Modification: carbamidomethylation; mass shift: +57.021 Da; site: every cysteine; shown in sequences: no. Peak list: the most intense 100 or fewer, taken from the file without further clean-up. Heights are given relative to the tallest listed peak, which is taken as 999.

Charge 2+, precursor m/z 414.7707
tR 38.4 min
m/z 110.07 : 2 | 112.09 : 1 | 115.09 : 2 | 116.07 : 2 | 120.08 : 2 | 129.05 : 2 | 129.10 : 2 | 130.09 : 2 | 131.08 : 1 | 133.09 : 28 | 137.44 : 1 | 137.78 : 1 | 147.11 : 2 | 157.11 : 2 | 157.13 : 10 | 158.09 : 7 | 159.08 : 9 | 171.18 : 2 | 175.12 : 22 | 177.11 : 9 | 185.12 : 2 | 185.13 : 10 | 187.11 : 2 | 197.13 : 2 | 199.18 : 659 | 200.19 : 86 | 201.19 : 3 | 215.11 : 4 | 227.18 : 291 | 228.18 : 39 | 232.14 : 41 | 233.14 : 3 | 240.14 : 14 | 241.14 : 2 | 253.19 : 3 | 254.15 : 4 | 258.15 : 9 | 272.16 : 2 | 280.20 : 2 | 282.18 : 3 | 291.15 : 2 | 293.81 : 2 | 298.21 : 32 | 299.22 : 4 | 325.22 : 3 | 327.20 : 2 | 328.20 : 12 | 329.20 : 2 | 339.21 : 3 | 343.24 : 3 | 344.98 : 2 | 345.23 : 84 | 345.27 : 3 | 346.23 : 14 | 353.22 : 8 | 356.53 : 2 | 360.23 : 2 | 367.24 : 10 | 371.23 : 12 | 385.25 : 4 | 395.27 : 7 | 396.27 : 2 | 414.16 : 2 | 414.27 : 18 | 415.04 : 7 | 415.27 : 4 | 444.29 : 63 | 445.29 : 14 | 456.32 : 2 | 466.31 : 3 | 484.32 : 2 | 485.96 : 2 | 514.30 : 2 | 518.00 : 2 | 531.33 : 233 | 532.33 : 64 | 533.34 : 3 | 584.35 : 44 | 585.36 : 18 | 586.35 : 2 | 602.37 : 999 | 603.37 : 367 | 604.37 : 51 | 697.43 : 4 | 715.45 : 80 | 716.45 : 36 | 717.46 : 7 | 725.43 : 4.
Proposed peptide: LLASVLGR
Estimated confidence: 99%
Competing matches: -
PTMs: none
Share of listed intensity explained: 96%
Source protein: Succinyl-CoA:3-ketoacid coenzyme A transferase 2, mitochondrial (OXCT2, Q9BYC2)
Neutral mass: 827.527 Da
Explained peaks: 175.12 y1, 232.14 y2, 345.23 y3, 444.29 y4, 531.33 y5, 602.37 y6, 715.45 y7, 227.18 b2, 298.21 b3, 385.25 b4, 484.32 b5, 157.11 y1-H2O, 158.09 y1-NH3, 215.11 y2-NH3, 328.20 y3-NH3, 514.30 y5-NH3, 584.35 y6-H2O, 697.43 y7-H2O, 280.20 b3-H2O, 367.24 b4-H2O, 466.31 b5-H2O, 199.18 a2, 131.08 int. AS-CO, 157.13 int. LA-CO, 159.08 int. AS, 185.13 int. LA, 187.11 int. SV, 240.14 int. ASV-H2O, 254.15 int. LAS-H2O, 258.15 int. ASV, 272.16 int. LAS, 371.23 int. LASV, 112.09 immonium R-NH3, 200.19 a2 M+1, 201.19 a2 M+2, 228.18 b2 M+1, 233.14 y2 M+1, 241.14 int. ASV-H2O M+1, 299.22 b3 M+1, 329.20 y3-NH3 M+1, 346.23 y3 M+1, 445.29 y4 M+1, 532.33 y5 M+1, 585.36 y6-H2O M+1, 603.37 y6 M+1, 604.37 y6 M+2, 716.45 y7 M+1, 717.46 y7 M+2

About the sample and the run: Organism of origin: Homo sapiens. For digestion, trypsin was used. The fragmentation method was HCD.